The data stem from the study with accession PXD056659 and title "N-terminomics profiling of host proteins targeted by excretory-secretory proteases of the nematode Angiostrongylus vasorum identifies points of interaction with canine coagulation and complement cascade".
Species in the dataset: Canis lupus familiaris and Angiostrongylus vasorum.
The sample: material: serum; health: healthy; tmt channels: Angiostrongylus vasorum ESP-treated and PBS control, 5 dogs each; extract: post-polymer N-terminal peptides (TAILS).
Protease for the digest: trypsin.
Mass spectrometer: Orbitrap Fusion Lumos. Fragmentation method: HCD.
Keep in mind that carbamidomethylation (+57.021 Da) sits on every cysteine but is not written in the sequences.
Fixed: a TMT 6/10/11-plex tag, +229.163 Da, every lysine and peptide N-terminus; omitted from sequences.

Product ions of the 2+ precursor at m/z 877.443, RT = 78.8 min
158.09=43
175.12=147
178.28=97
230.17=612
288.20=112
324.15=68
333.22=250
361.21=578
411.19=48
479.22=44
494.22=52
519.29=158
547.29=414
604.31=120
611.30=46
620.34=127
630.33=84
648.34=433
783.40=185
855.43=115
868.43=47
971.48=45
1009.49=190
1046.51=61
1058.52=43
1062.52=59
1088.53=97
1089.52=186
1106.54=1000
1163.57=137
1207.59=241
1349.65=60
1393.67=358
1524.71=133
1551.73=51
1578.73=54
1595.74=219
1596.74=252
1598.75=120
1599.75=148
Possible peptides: {"MWTPPESTVTGYR": 0.99}
Formula: C76[13C]4H121N18[15N]O23S
Share of listed intensity explained: 75%
Cleavages seen: 7 of 12
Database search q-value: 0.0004
Measured neutral mass: 1752.871 Da
Assignments:
158.09=43 y1-NH3
175.12=147 y1
178.28=97 ?
230.17=612 intact tag
288.20=112 ?
324.15=68 internal-PPE
333.22=250 a1
361.21=578 b1
411.19=48 internal-PPES
479.22=44 y4-NH3
494.22=52 ?
519.29=158 a2
547.29=414 b2
604.31=120 ?
611.30=46 internal-PPESTV
620.34=127 a3
630.33=84 b3-H2O
648.34=433 b3
783.40=185 y7
855.43=115 ?
868.43=47 precursor-H2O++
971.48=45 b6
1009.49=190 y9
1046.51=61 ?
1058.52=43 b7
1062.52=59 ?
1088.53=97 y10-H2O
1089.52=186 y10-NH3
1106.54=1000 y10
1163.57=137 ?
1207.59=241 y11
1349.65=60 ?
1393.67=358 y12
1524.71=133 ?
1551.73=51 ?
1578.73=54 ?
1595.74=219 ?
1596.74=252 ?
1598.75=120 ?
1599.75=148 ?